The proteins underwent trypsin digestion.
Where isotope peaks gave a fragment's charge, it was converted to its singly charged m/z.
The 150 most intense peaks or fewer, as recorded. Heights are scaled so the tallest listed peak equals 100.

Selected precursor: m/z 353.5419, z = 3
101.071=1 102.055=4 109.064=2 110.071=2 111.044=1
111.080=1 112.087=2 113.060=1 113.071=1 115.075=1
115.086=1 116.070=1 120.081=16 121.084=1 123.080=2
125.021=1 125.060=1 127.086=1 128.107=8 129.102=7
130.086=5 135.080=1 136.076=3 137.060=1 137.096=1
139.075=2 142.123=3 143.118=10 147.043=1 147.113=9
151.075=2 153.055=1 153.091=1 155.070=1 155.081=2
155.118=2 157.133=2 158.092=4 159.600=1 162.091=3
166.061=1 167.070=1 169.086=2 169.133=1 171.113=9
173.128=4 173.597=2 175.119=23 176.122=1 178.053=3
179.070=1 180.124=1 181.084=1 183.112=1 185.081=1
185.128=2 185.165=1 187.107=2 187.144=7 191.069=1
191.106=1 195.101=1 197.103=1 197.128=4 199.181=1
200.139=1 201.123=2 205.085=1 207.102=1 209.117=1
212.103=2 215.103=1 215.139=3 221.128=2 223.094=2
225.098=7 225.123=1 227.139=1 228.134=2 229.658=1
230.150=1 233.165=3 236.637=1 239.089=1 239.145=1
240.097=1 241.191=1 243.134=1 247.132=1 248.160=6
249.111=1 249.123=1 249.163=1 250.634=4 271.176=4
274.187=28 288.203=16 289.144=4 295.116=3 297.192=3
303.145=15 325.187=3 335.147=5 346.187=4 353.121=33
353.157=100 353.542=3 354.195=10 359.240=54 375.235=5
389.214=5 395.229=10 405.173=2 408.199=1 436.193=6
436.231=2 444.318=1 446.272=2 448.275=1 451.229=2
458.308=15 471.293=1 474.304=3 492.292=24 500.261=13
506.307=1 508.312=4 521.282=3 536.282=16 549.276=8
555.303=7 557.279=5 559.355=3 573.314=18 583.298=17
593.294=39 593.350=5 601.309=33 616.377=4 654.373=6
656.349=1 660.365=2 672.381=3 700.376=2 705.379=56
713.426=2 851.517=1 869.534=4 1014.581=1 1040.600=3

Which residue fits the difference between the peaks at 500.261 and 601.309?
The observed gap, 101.048, agrees with the residue mass of threonine (T), 101.048.

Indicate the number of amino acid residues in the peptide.
Number of residues: 9.

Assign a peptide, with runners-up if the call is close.
1. (+26)-YRPGTVALR (strong, 85%)
2. none of these (very weak, 15%)

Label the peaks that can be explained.
| m/z | ion |
|---|---|
| 175.119 | y1+ |
| 288.203 | y2+ |
| 359.240 | y3+ |
| 180.124 | y3++ |
| 458.308 | y4+ |
| 229.658 | y4++ |
| 559.355 | y5+ |
| 616.377 | y6+ |
| 713.426 | y7+ |
| 869.534 | y8+ |
| 346.187 | b2+ |
| 173.597 | b2++ |
| 500.261 | b4+ |
| 250.634 | b4++ |
| 601.309 | b5+ |
| 700.376 | b6+ |
| 158.092 | y1-NH3+ |
| 271.176 | y2-NH3+ |
| 851.517 | y8-H2O+ |
| 583.298 | b5-H2O+ |
| 162.091 | a1+ |
| 573.314 | a5+ |
| 672.381 | a6+ |
| 353.542 | precursor+++ |
| 112.087 | imm. R-NH3 |
| 136.076 | imm. Y |
| 176.122 | y1+ isotope |

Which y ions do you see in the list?
y1, y2, y3, y4, y5, y6, y7 and y8.

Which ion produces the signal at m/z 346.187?
Peak at m/z 346.187, assigned b2+: the first 2 residues (YR), charge 1+.